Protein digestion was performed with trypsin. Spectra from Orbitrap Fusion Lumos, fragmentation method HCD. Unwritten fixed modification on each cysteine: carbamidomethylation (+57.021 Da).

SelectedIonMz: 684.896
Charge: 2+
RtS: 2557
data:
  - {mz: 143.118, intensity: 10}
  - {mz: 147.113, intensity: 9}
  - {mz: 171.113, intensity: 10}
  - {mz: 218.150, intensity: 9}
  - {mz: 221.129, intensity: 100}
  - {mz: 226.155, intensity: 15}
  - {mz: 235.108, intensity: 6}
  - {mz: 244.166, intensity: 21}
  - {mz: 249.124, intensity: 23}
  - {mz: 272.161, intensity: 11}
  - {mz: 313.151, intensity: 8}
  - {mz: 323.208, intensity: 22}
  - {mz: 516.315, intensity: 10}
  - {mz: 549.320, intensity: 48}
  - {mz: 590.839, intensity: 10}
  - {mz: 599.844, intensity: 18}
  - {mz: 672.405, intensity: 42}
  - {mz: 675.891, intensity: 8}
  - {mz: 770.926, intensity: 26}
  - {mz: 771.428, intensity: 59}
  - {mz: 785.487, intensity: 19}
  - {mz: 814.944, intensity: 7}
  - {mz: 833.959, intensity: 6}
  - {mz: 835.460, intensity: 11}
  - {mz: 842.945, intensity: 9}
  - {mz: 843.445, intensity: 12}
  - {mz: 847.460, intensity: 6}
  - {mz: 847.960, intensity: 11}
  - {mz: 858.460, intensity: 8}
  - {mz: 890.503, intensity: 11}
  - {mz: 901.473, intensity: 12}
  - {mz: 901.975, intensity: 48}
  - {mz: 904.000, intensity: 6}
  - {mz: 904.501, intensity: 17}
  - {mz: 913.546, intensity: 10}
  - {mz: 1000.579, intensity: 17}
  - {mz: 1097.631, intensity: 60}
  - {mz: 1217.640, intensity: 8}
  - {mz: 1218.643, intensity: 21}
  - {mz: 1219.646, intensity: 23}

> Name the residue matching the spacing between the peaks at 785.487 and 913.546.
The separation is 128.059, consistent with glutamine (Q) at residue mass 128.059.

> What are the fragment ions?
516.315 (y4); 672.405 (y6 +GV); 785.487 (y7 +I); 913.546 (y8 +Q); 1000.579 (y9 +S); 1097.631 (y10 +P); 549.320 (y10++); 599.844 (y11++ +T); 171.113 (b2 +GL); 272.161 (b3 +T); 590.839 (y11-H2O++); 835.460 (b9-H2O); 143.118 (a2); 244.166 (a3); 675.891 (p-H2O++); 313.151 (internal PSQ)

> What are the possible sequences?
GLTPSQIGVILRD
Reliability: near certain, 99%
Could also be: none

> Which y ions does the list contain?
y4, y6, y7, y8, y9, y10 and y11.